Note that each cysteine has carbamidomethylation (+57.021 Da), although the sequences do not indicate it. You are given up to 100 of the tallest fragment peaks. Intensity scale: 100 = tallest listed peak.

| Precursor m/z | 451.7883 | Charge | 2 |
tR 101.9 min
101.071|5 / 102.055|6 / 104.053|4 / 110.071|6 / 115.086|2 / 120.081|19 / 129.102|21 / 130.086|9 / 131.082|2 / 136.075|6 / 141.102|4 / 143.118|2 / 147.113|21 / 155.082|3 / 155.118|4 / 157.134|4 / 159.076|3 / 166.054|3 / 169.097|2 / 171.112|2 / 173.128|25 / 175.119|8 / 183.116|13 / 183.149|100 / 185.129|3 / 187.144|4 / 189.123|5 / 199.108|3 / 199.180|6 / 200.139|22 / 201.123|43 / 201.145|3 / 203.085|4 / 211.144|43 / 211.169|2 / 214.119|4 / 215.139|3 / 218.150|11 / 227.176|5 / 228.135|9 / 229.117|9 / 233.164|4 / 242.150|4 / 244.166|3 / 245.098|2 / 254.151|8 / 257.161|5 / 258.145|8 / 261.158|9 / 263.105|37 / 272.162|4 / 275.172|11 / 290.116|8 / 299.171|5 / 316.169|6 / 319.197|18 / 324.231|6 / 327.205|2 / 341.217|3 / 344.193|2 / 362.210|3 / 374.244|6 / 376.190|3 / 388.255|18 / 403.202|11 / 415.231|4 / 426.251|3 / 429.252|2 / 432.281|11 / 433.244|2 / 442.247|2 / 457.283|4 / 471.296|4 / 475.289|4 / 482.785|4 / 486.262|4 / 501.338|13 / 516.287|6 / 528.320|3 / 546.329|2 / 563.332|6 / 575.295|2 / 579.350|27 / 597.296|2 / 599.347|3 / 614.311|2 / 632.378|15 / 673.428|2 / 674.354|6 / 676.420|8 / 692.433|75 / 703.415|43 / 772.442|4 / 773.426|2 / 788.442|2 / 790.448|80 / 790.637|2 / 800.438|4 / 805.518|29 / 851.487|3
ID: PIIFLTAK
How sure: 99%
Competing matches: none in contention
Modified residues: none | Precursor error: -1.8 ppm | Explained intensity: 49% | Measured neutral mass: 901.562 Da
Explained peaks:
y1: 147.113
y2: 218.150
y3: 319.197
y4: 432.281
y5: 579.350
y6: 692.433
y7: 805.518
b2: 211.144
b3: 324.231
b4: 471.296
y1-H2O: 129.102
y1-NH3: 130.086
y2-H2O: 200.139
y2-NH3: 201.123
a2: 183.149
internal-LT-CO: 187.144
internal-II-CO: 199.180
internal-LT: 215.139
internal-II: 227.176
internal-IF-CO: 233.164
internal-IF: 261.158
internal-IIF: 374.244
internal-FLTA: 433.244
internal-IFLT: 475.289
imm F: 120.081

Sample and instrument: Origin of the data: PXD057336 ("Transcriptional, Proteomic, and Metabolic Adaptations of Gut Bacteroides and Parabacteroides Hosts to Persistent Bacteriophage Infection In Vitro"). Digested with trypsin. Data were collected with HCD fragmentation on Orbitrap Exploris 480.